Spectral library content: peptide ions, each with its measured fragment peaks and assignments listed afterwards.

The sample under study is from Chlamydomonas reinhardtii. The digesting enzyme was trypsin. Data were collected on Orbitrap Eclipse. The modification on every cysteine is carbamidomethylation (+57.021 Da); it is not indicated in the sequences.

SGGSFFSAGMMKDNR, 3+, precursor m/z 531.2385
m/z=157.0607 ab=5
m/z=159.1128 ab=2
m/z=175.1190 ab=5 annotation=y1+
m/z=181.5138 ab=12
m/z=184.0717 ab=5 annotation=b3-H2O+
m/z=200.1030 ab=8
m/z=202.0822 ab=26 annotation=b3+
m/z=207.1127 ab=22 annotation=internal SF-CO
m/z=216.0977 ab=3 annotation=internal SAG
m/z=217.0969 ab=2 annotation=internal SF-H2O
m/z=223.1079 ab=3
m/z=235.1077 ab=12 annotation=internal SF
m/z=243.1085 ab=3
m/z=244.0928 ab=7
m/z=261.1194 ab=5 annotation=a4+
m/z=267.1492 ab=11 annotation=internal FF-CO
m/z=271.1036 ab=16 annotation=b4-H2O+
m/z=272.1353 ab=4 annotation=y2-NH3+
m/z=274.1187 ab=9 annotation=internal GSF-H2O
m/z=289.1142 ab=19 annotation=b4+
m/z=289.1619 ab=48 annotation=y2+
m/z=292.1291 ab=3 annotation=internal GSF
m/z=295.1441 ab=4 annotation=internal FF
m/z=303.1451 ab=3
m/z=304.1289 ab=3
m/z=331.1403 ab=3
m/z=347.1384 ab=2 annotation=internal SAGM
m/z=364.1655 ab=3 annotation=internal SFF-H2O
m/z=373.1508 ab=3
m/z=382.1770 ab=3 annotation=internal SFF
m/z=390.1777 ab=6
m/z=391.1613 ab=5
m/z=400.1620 ab=3
m/z=404.1893 ab=5 annotation=y3+
m/z=408.1880 ab=5 annotation=a5+
m/z=411.2033 ab=2
m/z=418.1727 ab=8 annotation=b5-H2O+
m/z=426.1971 ab=10 annotation=y7++
m/z=435.2023 ab=8
m/z=436.1828 ab=7 annotation=b5+
m/z=448.2173 ab=5
m/z=458.2073 ab=2
m/z=458.5439 ab=3
m/z=461.7151 ab=13 annotation=y8++
m/z=477.2166 ab=4
m/z=477.5504 ab=6
m/z=491.2397 ab=2
m/z=491.8997 ab=3
m/z=496.2238 ab=6 annotation=y9-H2O++
m/z=496.8893 ab=2
m/z=505.2312 ab=54 annotation=y9++
m/z=515.2574 ab=2 annotation=y4-NH3+
m/z=519.2313 ab=6
m/z=524.9333 ab=5
m/z=525.2347 ab=33 annotation=p-H2O+++
m/z=525.5689 ab=37 annotation=p-H2O+++ 13C
m/z=563.2317 ab=3
m/z=565.2408 ab=3 annotation=b6-H2O+
m/z=569.7603 ab=5 annotation=y10-H2O++
m/z=578.2916 ab=4
m/z=578.7657 ab=100 annotation=y10++
m/z=578.7924 ab=8
m/z=590.7729 ab=2
m/z=591.2726 ab=2
m/z=602.7953 ab=2
m/z=634.2684 ab=2
m/z=640.3056 ab=12
m/z=643.2947 ab=3 annotation=y11-H2O++
m/z=643.7940 ab=3 annotation=y11-H2O++ 13C
m/z=652.2999 ab=80 annotation=y11++
m/z=663.3240 ab=16 annotation=y5+
m/z=667.3161 ab=12
m/z=671.8220 ab=3
m/z=672.3243 ab=4
m/z=678.3495 ab=2
m/z=678.8505 ab=16
m/z=686.8105 ab=3 annotation=y12-H2O++
m/z=689.3573 ab=4
m/z=690.3584 ab=5
m/z=695.8158 ab=37 annotation=y12++
m/z=696.8479 ab=21
m/z=704.3459 ab=4
m/z=714.3686 ab=6
m/z=715.3210 ab=6 annotation=y13-H2O++
m/z=717.8395 ab=3
m/z=721.3010 ab=3
m/z=724.3264 ab=86 annotation=y13++
m/z=743.8317 ab=6 annotation=y14-H2O++
m/z=752.3646 ab=4
m/z=752.8370 ab=43 annotation=y14++
m/z=794.3643 ab=6 annotation=y6+
m/z=802.4468 ab=2
m/z=851.3859 ab=28 annotation=y7+
m/z=868.3686 ab=8
m/z=922.4232 ab=17 annotation=y8+
m/z=1009.4550 ab=28 annotation=y9+
m/z=1015.4366 ab=3
m/z=1102.4692 ab=3
m/z=1156.5236 ab=8 annotation=y10+
m/z=1159.4928 ab=3
Confidence: 99%